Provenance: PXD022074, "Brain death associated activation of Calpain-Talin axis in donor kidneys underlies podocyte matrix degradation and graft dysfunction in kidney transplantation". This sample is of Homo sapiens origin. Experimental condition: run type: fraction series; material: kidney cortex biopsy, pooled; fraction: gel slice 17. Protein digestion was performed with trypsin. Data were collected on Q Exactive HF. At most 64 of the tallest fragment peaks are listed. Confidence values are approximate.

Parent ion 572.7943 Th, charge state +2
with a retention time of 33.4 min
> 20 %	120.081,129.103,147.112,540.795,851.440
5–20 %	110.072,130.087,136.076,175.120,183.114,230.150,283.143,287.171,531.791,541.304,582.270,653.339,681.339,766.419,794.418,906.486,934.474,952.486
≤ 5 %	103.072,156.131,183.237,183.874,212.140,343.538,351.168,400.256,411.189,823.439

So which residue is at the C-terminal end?
Lysine (K).

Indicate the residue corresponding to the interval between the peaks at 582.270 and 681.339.
The spacing of 99.069 matches valine (V), whose residue mass is 99.068.

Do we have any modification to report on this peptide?
Yes. Modification list: oxidation on M8.

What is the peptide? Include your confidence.
FYRDVLGM(+15.99)K (high)

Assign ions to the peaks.
120.08 -> imm(F), 129.10 -> y1-H2O, 130.09 -> y1-NH3, 136.08 -> imm(Y), 147.11 -> y1, 230.15 -> y2-CH4SO, 283.14 -> a2, 287.17 -> y3-CH4SO, 351.17 -> y3, 400.26 -> y4-CH4SO, 540.80 -> p-CH4SO^2, 582.27 -> b4, 653.34 -> a5, 681.34 -> b5, 766.42 -> a6, 794.42 -> b6, 823.44 -> a7, 851.44 -> b7, 934.47 -> b8-CH4SO

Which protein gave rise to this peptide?
Glyoxalase domain-containing protein 4 (GLOD4, Q9HC38), residues 22 to 30.

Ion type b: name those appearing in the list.
b4, b5, b6 and b7.